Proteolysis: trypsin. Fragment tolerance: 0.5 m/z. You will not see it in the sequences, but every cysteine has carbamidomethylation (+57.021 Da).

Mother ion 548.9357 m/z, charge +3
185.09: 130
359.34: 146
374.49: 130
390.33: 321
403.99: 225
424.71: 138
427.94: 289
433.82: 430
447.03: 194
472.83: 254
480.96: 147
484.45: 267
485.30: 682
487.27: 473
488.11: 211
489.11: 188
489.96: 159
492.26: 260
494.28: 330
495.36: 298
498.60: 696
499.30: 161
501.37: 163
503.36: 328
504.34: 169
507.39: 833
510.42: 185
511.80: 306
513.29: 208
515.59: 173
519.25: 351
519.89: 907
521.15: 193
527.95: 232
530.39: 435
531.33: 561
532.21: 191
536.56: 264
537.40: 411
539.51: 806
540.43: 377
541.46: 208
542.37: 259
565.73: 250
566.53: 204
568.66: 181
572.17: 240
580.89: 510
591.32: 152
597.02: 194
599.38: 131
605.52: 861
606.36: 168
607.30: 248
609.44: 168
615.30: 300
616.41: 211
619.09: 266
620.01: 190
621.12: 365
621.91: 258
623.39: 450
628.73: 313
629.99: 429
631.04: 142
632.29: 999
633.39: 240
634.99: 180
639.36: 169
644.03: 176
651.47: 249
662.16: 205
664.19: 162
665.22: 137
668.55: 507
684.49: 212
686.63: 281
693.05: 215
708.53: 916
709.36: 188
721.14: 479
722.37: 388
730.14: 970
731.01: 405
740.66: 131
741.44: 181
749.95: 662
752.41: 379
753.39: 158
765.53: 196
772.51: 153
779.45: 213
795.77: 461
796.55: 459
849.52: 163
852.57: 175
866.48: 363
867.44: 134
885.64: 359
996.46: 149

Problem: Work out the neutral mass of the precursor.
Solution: 1643.785 Da, the result of (m/z minus 1.00728) times 3.

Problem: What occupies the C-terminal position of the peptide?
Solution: Lysine, written K.

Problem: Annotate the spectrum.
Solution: y(4) 494.28; y(5) 623.39; y(6) 752.41; y(7) 866.48; y(7)++ 433.82; y(8)++ 507.39; y(9)++ 580.89; b(5) 485.30; b(6) 632.29; b(7) 779.45; b(7)++ 390.33; b(9)++ 511.80; b(13)++ 749.95; b(6) iso1 633.39; y(6) iso1 753.39; y(7) iso1 867.44

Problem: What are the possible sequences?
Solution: VENAAFFNEESFLK
Assignment confidence: confident, 99%

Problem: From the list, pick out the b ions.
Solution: b5, b6, b7, b9 and b13.

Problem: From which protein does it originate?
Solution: Uncharacterized protein (CGI_10025666, K1QWT7), residues 61 to 74; number of other genes with the same peptide: 3.